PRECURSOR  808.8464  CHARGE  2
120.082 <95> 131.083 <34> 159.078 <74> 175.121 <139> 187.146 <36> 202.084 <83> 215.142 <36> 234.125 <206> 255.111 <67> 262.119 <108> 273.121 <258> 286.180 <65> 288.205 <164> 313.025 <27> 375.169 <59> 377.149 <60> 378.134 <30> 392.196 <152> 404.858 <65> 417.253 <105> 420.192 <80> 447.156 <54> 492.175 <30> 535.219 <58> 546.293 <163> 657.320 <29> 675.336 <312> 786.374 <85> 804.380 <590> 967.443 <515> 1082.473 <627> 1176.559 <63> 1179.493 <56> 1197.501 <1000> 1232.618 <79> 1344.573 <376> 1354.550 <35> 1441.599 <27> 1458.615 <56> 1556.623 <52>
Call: ASNFDDYEEEELR (0.99)
Modified residues: none; Bond coverage: 11 of 12; From protein: cAMP-dependent protein kinase catalytic subunit gamma (PRKACG, P22612); Residues: 325-337; Measured neutral mass: 1615.678 Da; Residues whose order the peaks leave open: A1-S2
What each peak is:
y9: 1197.50
y8: 1082.47
y6: 804.38
y7: 967.44
y10: 1344.57
y5: 675.34
b3: 273.12
internal NF-CO: 234.13
y2: 288.21
y4: 546.29
a4: 392.20
y1: 175.12
internal NF: 262.12
y3: 417.25
F immonium: 120.08
y6-H2O: 786.37
internal SN: 202.08
b4: 420.19
b2: 159.08
b3-H2O: 255.11
internal NFD: 377.15
b5: 535.22
y11: 1458.62
y9-H2O: 1179.49
a2: 131.08
internal NFDD: 492.18
internal FDD: 378.13
y5-H2O: 657.32
y11-NH3: 1441.60

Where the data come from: The sample was taken from Homo sapiens. Frag. method: HCD.